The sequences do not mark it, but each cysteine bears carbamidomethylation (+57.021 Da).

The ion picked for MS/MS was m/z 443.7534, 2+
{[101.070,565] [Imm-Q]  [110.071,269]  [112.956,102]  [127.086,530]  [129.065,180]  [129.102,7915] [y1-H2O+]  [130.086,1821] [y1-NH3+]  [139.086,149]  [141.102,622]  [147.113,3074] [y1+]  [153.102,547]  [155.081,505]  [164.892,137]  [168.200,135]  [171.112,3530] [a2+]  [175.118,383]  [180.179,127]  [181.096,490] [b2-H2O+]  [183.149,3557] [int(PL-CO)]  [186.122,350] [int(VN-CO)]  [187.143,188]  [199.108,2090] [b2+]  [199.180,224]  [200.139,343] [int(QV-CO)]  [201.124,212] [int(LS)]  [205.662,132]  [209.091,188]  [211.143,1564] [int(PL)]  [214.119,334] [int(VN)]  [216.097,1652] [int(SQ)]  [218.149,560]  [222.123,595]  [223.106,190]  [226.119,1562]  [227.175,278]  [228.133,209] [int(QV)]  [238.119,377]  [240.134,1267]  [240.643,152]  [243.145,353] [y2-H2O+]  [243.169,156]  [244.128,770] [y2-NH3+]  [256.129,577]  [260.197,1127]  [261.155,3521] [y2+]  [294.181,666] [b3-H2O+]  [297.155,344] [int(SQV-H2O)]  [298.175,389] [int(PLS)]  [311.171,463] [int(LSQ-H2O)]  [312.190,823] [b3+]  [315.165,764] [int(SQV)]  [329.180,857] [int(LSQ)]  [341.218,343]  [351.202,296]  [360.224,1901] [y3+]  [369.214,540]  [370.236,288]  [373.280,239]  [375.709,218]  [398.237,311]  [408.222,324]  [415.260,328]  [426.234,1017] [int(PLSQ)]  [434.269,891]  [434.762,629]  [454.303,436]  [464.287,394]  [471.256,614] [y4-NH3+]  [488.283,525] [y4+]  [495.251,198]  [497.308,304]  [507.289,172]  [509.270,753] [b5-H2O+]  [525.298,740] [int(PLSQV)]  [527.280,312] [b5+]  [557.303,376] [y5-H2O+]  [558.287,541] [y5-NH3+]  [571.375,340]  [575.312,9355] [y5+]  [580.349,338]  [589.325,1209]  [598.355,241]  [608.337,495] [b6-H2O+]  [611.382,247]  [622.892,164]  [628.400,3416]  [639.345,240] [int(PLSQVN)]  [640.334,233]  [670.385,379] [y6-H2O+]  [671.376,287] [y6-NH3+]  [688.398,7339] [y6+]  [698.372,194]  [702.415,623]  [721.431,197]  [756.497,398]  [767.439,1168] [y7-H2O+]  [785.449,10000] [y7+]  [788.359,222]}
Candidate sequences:
1. TPLSQVNK 99%
Molecular formula: C38H67N11O13 | Matched intensity: 74% | Bonds covered: 7 of 7 | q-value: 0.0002 | Order not shown by the fragments: none

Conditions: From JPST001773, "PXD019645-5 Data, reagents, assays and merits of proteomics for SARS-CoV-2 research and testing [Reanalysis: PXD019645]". Proteolytic enzyme: trypsin. The mass spectrometer used for acquisition was Orbitrap Fusion Lumos.